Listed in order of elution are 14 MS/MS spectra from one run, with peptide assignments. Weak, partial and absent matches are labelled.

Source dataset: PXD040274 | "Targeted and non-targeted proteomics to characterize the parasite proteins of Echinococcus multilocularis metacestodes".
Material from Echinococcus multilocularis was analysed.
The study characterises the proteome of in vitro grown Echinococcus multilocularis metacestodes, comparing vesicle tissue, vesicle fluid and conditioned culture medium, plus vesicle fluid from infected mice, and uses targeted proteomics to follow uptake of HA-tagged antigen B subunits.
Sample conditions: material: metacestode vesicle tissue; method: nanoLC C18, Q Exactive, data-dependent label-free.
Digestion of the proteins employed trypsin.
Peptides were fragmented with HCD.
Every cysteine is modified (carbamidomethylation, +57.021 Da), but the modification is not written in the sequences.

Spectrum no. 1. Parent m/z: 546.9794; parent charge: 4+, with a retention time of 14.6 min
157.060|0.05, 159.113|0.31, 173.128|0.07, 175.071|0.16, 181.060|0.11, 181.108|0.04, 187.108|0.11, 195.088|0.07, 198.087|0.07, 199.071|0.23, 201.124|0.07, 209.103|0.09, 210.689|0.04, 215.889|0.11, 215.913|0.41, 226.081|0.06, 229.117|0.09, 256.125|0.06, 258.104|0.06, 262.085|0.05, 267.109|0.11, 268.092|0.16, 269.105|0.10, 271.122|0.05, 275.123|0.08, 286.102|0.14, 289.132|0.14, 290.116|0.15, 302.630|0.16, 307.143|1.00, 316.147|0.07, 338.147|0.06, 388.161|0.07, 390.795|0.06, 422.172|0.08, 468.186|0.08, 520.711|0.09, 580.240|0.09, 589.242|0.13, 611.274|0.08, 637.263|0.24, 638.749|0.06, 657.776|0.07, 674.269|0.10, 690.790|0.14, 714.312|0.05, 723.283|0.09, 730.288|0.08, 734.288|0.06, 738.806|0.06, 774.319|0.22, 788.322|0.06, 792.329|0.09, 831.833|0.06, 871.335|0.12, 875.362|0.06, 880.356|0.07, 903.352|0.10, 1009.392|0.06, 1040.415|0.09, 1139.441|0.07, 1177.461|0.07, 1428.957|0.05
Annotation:
307.143: y2
774.319: b7
289.132: y2-H2O
290.116: y2-NH3
730.288: b13-H2O^2+
Peptide matches:
* TGWDEQGKAMDEEQCICK 0.30
* DICGSEQMQQSNVWMDEK 0.10
Another sequence also explains some of the peaks.
Measured neutral mass: 2183.888 Da

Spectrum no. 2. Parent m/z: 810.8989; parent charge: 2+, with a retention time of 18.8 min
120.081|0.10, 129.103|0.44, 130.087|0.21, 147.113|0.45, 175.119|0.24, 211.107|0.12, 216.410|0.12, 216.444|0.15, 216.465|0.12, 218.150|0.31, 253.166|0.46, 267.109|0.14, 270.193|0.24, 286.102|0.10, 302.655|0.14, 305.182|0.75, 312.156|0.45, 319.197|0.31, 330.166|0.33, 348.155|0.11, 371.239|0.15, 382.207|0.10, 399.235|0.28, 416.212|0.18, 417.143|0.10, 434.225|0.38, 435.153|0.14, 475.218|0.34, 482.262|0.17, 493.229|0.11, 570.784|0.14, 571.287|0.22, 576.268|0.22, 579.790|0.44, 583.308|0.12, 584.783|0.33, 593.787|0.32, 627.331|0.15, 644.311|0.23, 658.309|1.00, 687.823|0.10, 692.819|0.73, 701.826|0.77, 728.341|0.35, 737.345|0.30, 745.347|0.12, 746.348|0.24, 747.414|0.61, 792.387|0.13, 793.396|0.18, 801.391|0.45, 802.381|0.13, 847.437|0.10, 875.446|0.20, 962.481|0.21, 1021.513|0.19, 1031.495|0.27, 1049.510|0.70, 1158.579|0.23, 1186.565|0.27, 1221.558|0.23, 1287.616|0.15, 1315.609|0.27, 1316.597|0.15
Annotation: none
Peptide matches: none found
Measured neutral mass: 1619.783 Da
A peptide near this m/z would explain some peaks: IREPMTFSSHESAK [z=2] - y1 147.113, y2 218.150, b2 270.193, y3 305.182, b3 399.235, y4 434.225, y5 571.287, b5 627.331, y7 745.347, b7 875.446, b8 962.481, b9 1049.510, b10 1186.565, y11 1221.558, b11 1315.609

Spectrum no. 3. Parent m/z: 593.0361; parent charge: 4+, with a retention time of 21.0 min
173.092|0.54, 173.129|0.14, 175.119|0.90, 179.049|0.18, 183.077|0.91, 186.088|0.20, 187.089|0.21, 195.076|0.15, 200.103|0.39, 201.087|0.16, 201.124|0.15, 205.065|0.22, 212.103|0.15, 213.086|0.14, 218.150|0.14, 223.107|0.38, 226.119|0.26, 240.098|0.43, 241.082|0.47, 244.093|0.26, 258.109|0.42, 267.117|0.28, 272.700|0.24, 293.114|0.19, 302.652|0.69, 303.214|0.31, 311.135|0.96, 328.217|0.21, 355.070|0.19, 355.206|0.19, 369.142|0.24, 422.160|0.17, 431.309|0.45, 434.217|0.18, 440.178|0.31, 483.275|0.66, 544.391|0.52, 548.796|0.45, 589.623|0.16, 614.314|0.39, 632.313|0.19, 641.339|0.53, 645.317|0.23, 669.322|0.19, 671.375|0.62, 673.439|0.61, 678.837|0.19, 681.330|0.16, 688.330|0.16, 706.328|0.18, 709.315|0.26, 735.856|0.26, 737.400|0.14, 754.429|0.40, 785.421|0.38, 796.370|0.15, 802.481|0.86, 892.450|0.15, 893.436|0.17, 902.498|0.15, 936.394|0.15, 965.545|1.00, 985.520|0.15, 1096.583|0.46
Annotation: none
Peptide matches: none found
Measured neutral mass: 2368.115 Da

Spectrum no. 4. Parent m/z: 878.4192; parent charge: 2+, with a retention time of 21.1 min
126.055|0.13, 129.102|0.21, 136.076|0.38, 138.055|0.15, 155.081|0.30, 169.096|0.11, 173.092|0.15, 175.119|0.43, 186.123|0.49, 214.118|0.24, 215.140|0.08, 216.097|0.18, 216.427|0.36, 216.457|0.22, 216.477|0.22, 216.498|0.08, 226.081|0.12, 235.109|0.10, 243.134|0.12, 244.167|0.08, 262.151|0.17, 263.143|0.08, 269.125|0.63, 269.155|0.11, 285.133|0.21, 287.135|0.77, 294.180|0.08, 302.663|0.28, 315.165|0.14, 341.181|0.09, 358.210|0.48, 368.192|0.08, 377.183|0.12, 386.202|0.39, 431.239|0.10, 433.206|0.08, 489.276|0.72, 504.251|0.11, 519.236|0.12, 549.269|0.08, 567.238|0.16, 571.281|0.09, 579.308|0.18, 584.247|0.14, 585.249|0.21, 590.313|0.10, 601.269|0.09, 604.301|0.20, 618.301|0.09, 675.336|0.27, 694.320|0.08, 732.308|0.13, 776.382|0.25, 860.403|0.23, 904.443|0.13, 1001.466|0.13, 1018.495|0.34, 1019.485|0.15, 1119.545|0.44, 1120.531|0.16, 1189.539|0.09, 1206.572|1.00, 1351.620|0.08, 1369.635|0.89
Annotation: none
Peptide matches: not identified
Measured neutral mass: 1754.824 Da

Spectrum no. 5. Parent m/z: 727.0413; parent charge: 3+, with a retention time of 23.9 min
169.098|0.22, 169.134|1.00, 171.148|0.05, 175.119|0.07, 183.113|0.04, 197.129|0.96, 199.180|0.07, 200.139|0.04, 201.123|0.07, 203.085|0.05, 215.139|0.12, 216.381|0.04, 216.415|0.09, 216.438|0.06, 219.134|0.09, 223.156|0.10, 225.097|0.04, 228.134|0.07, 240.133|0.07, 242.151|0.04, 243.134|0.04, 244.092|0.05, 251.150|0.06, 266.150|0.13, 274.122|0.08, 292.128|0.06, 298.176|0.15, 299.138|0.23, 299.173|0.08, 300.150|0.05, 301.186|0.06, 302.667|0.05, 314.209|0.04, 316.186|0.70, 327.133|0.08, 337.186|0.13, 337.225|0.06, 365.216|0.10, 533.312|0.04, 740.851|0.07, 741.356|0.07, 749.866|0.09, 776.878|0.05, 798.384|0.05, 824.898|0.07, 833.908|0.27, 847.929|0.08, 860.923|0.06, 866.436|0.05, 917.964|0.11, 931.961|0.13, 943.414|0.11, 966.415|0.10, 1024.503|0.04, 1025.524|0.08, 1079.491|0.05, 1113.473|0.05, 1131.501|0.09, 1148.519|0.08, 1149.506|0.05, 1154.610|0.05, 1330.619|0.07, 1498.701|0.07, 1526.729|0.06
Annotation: none
Peptide matches: no peptide assigned
Measured neutral mass: 2178.102 Da

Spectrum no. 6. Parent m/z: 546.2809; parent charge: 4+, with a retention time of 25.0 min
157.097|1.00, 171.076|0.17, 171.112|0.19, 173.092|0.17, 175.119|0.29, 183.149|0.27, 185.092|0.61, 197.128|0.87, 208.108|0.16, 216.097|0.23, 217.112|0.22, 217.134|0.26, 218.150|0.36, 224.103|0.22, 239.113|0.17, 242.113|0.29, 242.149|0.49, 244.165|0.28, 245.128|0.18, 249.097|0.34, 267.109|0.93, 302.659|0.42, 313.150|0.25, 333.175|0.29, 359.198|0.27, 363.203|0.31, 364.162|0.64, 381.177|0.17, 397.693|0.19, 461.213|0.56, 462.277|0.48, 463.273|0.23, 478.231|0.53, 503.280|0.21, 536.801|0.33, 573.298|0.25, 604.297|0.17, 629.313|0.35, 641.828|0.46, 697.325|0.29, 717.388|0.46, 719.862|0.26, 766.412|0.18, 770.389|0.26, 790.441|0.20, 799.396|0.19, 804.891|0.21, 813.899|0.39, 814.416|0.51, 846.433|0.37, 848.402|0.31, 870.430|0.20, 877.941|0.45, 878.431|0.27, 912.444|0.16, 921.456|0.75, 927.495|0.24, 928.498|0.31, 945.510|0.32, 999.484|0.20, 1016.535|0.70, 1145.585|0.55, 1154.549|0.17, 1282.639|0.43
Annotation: none
Peptide matches: not identified
Measured neutral mass: 2181.094 Da

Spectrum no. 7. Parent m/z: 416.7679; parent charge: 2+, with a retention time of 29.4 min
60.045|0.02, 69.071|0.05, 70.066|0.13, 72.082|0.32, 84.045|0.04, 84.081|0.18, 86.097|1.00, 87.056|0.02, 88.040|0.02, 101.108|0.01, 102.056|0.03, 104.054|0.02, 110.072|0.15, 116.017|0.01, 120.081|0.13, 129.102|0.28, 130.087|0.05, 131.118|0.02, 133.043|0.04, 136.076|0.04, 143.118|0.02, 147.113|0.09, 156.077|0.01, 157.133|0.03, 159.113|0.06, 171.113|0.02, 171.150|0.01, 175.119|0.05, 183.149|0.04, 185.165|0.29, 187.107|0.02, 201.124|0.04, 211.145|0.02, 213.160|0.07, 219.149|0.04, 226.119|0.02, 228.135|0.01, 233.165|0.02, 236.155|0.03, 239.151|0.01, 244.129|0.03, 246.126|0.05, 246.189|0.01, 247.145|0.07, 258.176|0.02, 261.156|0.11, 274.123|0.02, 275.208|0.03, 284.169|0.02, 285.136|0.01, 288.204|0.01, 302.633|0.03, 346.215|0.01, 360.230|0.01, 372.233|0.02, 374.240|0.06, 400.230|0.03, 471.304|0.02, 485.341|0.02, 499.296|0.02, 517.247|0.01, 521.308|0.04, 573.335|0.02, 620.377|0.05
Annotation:
147.113: y1
620.377: y5
360.230: y6^2+
213.160: b2
573.335: b5
129.102: y1-H2O
130.087: y1-NH3
185.165: a2
201.124: internal-VT
72.082: V immonium
84.081: K-NH3 immonium
86.097: L/I immonium
101.108: K immonium
104.054: M immonium
Peptide matches:
* IVTKMLK 0.35
Measured neutral mass: 831.521 Da

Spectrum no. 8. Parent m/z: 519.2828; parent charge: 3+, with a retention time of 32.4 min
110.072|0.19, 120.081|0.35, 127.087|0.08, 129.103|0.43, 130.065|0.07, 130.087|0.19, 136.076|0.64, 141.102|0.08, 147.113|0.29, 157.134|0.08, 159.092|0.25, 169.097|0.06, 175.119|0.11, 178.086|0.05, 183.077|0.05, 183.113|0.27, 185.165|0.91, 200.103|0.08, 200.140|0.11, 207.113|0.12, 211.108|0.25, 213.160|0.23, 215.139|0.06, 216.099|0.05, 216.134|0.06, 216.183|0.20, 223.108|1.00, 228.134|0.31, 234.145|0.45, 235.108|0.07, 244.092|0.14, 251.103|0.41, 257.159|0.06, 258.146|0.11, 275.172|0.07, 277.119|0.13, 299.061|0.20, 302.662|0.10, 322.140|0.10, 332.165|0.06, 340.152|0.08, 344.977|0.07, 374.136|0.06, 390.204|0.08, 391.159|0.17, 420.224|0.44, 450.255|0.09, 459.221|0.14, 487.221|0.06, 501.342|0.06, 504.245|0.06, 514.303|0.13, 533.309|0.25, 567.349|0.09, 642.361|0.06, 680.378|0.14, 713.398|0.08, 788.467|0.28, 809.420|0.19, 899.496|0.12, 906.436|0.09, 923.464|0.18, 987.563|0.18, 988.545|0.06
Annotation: none
Peptide matches: no confident match
Measured neutral mass: 1554.827 Da

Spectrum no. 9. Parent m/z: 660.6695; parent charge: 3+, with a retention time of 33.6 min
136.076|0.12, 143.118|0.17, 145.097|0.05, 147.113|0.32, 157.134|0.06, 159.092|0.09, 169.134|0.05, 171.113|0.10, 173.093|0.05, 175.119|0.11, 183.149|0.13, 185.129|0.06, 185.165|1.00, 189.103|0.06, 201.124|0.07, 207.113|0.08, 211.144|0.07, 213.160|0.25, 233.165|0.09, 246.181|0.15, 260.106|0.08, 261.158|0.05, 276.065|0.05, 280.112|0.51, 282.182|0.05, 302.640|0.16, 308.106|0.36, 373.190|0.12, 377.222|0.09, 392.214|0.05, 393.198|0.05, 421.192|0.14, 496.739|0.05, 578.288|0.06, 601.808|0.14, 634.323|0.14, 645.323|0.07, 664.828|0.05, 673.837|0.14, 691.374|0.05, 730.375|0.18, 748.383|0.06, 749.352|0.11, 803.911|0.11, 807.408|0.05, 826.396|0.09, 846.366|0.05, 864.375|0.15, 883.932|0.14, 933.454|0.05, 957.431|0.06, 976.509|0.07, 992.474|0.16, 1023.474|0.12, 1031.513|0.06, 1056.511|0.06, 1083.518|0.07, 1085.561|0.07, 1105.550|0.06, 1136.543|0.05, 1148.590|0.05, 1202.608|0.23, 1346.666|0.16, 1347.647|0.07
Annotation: none
Peptide matches: not identified
Measured neutral mass: 1978.987 Da

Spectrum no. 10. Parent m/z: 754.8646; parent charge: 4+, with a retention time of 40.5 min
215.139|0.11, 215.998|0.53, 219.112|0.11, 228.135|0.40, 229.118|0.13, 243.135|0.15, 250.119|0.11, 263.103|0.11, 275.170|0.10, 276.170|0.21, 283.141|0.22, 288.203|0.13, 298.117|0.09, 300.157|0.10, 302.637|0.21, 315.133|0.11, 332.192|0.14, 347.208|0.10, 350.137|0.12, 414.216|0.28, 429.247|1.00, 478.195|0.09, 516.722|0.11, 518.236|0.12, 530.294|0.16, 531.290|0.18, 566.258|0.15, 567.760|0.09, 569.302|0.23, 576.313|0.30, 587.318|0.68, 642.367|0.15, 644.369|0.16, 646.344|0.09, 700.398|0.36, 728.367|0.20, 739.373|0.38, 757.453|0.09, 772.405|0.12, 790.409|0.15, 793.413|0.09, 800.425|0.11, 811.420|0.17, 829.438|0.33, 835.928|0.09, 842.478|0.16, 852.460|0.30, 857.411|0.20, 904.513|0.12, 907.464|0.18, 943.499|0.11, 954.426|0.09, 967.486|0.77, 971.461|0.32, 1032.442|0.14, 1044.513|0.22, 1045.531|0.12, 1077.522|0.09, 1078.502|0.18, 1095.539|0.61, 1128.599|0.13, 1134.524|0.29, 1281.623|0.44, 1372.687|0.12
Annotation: none
Peptide matches: not identified
Measured neutral mass: 3015.429 Da

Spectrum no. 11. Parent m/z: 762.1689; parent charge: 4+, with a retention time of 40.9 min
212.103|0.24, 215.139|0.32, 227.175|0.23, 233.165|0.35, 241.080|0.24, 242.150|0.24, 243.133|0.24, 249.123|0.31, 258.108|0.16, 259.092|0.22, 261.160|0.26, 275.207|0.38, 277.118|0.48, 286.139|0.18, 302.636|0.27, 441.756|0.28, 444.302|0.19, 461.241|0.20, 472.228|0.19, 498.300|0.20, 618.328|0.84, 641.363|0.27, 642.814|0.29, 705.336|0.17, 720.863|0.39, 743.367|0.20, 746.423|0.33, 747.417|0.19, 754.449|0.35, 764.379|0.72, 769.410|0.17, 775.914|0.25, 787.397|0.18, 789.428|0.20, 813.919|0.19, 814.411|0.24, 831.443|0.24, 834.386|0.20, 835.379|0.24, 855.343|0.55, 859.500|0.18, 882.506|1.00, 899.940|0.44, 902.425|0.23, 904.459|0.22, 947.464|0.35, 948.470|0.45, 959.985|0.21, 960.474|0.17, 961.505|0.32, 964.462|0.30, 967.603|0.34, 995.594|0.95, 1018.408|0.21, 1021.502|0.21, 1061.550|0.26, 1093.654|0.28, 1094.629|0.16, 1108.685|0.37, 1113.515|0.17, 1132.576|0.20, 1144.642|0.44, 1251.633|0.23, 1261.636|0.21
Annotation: none
Peptide matches: no confident match
Measured neutral mass: 3044.646 Da

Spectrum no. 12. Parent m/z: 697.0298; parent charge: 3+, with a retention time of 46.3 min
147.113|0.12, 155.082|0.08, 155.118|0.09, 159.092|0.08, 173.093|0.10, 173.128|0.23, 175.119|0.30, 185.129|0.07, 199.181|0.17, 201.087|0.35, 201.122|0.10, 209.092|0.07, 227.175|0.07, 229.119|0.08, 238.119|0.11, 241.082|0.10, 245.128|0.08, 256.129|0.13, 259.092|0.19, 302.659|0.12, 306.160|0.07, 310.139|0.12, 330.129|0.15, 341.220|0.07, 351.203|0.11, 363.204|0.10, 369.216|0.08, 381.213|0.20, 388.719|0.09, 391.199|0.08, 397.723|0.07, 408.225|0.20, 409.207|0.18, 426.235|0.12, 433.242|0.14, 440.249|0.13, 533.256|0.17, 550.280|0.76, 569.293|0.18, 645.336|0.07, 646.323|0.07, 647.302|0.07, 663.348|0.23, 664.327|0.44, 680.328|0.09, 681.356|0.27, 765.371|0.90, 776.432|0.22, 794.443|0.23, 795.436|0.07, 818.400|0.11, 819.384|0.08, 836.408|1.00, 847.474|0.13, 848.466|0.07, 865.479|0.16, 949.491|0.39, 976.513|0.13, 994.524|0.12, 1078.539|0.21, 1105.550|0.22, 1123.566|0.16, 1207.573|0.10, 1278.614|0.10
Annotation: none
Peptide matches: none found
Measured neutral mass: 2088.068 Da

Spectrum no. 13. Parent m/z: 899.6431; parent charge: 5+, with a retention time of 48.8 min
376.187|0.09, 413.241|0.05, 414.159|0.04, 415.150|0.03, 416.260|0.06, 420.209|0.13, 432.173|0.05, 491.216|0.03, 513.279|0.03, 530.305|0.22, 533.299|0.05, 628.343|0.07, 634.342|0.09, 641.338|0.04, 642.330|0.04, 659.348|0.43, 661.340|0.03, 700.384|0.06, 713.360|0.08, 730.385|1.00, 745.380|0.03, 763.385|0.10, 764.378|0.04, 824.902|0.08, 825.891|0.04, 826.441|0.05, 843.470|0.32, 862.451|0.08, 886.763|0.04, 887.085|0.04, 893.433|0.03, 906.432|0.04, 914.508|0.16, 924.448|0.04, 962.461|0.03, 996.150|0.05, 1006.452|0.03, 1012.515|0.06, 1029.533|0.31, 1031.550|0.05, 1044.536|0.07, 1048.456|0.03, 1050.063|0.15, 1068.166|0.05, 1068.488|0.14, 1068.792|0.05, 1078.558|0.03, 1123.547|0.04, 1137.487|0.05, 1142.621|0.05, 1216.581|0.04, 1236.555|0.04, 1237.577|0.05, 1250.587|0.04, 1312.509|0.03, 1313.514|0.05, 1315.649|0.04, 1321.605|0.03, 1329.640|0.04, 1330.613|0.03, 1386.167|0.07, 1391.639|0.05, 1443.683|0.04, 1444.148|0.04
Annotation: none
Peptide matches: none found
Measured neutral mass: 4493.179 Da

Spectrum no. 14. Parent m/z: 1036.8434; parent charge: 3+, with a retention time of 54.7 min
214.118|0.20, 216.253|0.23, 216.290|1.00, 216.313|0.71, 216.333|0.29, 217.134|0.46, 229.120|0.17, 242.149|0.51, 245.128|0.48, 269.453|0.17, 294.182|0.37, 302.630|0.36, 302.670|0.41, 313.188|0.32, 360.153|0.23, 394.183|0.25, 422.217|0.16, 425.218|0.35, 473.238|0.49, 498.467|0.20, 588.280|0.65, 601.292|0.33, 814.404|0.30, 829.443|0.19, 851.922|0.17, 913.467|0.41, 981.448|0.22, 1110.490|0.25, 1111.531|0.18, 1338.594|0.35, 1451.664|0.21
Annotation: none
Peptide matches: unassigned
Measured neutral mass: 3107.508 Da